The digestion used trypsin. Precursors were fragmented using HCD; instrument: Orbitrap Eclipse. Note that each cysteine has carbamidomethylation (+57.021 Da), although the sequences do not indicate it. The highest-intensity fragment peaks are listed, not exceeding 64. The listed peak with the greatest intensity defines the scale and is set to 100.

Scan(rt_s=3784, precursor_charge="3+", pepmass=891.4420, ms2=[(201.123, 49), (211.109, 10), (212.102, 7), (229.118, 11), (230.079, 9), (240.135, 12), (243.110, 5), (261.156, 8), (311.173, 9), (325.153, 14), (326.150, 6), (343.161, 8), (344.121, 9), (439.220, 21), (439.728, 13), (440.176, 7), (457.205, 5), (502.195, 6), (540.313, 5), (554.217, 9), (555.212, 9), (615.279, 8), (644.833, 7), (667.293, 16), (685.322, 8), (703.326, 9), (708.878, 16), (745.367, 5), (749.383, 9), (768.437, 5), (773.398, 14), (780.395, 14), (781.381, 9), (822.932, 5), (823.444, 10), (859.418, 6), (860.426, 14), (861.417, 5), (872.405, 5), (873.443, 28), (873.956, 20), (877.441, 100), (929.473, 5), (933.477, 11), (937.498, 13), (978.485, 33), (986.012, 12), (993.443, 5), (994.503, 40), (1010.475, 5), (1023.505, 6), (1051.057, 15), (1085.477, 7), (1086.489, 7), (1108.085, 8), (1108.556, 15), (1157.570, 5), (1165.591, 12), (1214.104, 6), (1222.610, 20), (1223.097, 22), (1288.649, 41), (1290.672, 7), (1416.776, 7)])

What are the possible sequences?
EVNDNLNQTVEKPNVTPPASYTNK - 99%

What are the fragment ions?
mz,ion
877.441,y8
201.123,a2
1288.649,y12
994.503,y18++
978.485,y9
873.443,y16++
439.220,y8++
1222.610,y22++
667.293,b6-H2O
708.878,y13++
1051.057,y19++
860.426,y8-NH3
780.395,y7
773.398,y14++
325.153,b3-H2O
937.498,y17++
1165.591,y21++
986.012,y18-NH3++
229.118,b2
211.109,b2-H2O
344.121,internal NDN
555.212,b5-NH3
311.173,internal PNV
554.217,b5-H2O
230.079,internal ND
343.161,b3
685.322,b6
1108.085,y20++
261.156,y2
1416.776,y13
644.833,y12++
440.176,b4-H2O
212.102,internal PN
1214.104,y22-NH3++
859.418,y8-H2O
822.932,y15++
243.110,internal NQ
457.205,internal NDNL

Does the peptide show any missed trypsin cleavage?
No site was missed.

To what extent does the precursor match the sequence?
That is an error of -1.8 ppm, since the calculated m/z is 891.4436.